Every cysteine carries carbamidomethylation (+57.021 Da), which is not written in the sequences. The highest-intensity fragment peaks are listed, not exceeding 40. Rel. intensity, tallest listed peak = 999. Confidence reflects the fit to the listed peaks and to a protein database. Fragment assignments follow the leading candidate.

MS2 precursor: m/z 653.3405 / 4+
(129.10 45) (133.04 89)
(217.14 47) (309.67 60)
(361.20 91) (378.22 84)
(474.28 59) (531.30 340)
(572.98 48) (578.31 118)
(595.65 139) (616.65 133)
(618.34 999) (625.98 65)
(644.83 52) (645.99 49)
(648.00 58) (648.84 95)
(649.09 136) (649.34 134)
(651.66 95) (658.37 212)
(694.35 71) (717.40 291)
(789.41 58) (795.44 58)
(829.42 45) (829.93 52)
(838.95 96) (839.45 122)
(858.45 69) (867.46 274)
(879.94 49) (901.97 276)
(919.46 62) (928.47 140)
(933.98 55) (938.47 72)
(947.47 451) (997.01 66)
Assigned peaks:
* 361.20 = y2
* 474.28 = y3
* 531.30 = y4
* 618.34 = y5
* 309.67 = y5 2+
* 717.40 = y6
* 829.42 = y15 2+
* 879.94 = y16 2+
* 928.47 = y17 2+
* 651.66 = y18 3+
* 789.41 = y22 3+
* 658.37 = b6
* 378.22 = b7 2+
* 795.44 = b15 2+
* 838.95 = b16 2+
* 867.46 = b17 2+
* 947.47 = b18 2+
* 997.01 = b19 2+
* 919.46 = y17-H2O 2+
* 858.45 = b17-H2O 2+
* 938.47 = b18-H2O 2+
* 217.14 = a2
* 648.84 = precursor-H2O 4+
* 133.04 = imm C(cam)
* 649.09 = precursor-H2O 4+ iso1
* 649.34 = precursor-H2O 4+ iso2
* 839.45 = b16 2+ iso1
Plausible peptides:
* LMVRSAPPTQRPPTGSGCVSGLWR, secure
Modifications: only the fixed ones; Formula: C112H184N36O32S2; Theoretical neutral mass: 2609.3319 Da; Matched intensity: 79%; Observed mass: 2609.333 Da; Residues the ladder does not order: L1-M2, V3-A6, Q10-G15, W23-R24

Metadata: Sample conditions: run type: standard. MS/MS fragmentation: HCD. Origin: chemical peptide synthesis.